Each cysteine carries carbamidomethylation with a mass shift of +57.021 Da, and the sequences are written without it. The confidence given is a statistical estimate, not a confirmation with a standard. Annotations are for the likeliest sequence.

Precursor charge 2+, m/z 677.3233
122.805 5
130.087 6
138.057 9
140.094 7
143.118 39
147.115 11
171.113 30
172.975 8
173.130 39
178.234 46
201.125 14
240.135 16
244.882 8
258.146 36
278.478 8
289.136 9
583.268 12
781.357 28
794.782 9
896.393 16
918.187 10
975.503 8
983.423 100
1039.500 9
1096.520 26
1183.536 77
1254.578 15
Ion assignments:
147.115,y1 +K
781.357,y6
896.393,y7 +D
983.423,y8 +S
1096.520,y9 +L
1183.536,y10 +S
1254.578,y11 +A
171.113,b2 +VA
258.146,b3 +S
130.087,y1-NH3
583.268,y10-H2O(2+)
240.135,b3-H2O
143.118,a2
173.130,internal-SL-CO
201.125,internal-SL
Putative IDs:
  VASLSDTECMLK | 99%
PTMs: only the fixed ones | Precursor error: +0.3 ppm | Matched intensity: 77% | Bond coverage: 7 of 11 | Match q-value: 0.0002 | From protein: Focal adhesion kinase 1 isoform X1 (LOC113494203, A0A7E5VIU2) | Location: 376-387 | Species: Trichoplusia ni | Stretches of unproven order: T7-L11

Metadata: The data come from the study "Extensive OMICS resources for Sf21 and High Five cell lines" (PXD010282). Organisms in this study: Spodoptera frugiperda and Trichoplusia ni. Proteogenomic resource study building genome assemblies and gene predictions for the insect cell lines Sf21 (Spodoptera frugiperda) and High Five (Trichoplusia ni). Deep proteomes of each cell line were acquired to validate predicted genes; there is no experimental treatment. The digestion used trypsin. Fragment peaks have been charge-reduced to 1+ wherever their charge could be determined.